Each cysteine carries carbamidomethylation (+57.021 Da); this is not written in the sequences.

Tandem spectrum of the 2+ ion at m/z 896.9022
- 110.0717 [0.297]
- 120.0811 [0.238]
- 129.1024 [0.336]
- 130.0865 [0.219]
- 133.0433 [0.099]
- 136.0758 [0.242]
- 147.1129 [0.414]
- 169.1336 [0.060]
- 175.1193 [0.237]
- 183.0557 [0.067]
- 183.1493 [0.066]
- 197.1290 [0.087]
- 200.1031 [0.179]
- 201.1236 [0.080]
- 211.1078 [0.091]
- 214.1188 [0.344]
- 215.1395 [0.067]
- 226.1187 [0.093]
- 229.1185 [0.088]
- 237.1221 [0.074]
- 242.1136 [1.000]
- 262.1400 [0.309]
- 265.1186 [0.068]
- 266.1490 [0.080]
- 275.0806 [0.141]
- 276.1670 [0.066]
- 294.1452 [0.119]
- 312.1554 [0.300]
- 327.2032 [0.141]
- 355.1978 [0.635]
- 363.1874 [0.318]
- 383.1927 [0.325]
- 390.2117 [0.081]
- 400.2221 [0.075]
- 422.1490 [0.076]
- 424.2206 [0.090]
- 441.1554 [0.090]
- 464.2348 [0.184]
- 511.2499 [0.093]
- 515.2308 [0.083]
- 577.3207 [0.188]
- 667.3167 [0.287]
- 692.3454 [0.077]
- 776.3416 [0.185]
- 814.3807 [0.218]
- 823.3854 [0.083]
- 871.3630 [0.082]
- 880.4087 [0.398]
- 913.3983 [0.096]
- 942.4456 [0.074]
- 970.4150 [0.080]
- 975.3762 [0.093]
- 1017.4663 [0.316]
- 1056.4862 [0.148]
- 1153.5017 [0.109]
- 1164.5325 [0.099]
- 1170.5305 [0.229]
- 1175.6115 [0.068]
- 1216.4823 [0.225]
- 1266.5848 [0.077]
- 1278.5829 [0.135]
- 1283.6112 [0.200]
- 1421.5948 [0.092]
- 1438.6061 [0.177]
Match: (fo)-NVLCNFHGMDLTTDK
Estimated probability: 90%
Not ruled out: none in contention
Modifications: formylation on the N-terminus
Elemental formula: C75H117N21O26S2
Precursor error: -1.2 ppm
Bonds covered: 13 of 14
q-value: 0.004
Protein: Small ribosomal subunit protein eS1 (Q95V35)
Location: 98-112
Taxon: Spodoptera frugiperda
Neutral mass: 1791.790 Da
Residues whose order the peaks leave open: N1-V2
Ions assigned: y1 147.11; y2 262.14; y3 363.19; y4 464.23; y5 577.32; y6 692.35; y7 823.39; y8 880.41; y9 1017.47; y10 1164.53; y11 1278.58; y12 1438.61; b2 242.11; b3 355.20; b4 515.23; b6 776.34; b7 913.40; b8 970.42; b10 1216.48; y1-H2O 129.10; y1-NH3 130.09; y12-NH3 1421.59; a2 214.12; a3 327.20; int. LT-H2O 197.13; int. DL-CO 201.12; int. LT 215.14; int. DL 229.12; int. CN 275.08; int. CNF 422.15; int. HGMD 441.16; immonium H 110.07; immonium F 120.08; immonium C(cam) 133.04

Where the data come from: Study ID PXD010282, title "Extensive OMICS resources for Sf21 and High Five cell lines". Species listed for the study: Spodoptera frugiperda and Trichoplusia ni. Proteins were digested with trypsin. The software merged each recognised isotope cluster into one peak at charge 1.